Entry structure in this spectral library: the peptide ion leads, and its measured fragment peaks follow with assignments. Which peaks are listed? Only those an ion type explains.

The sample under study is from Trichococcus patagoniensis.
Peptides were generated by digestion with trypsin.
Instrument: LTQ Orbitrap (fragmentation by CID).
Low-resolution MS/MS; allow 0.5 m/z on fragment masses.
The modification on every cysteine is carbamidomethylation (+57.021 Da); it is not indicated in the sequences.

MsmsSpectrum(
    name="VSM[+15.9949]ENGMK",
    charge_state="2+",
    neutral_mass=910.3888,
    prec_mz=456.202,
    peakList=[(363.21, 0.294, "y6^2"), (406.65, 0.569, "y7^2"), (447.05, 0.847, "prec-H2O^2"), (449.16, 0.117, "y4"), (578.28, 0.095, "y5"), (708.23, 0.058, "y6-NH3"), (725.20, 1.000, "y6"), (726.19, 0.088, "y6 iso1"), (794.26, 0.254, "y7-H2O"), (812.16, 0.751, "y7")]
)
Estimated confidence: 90%
Alternative assignments: VSMENGM[+15.9949]K - 5%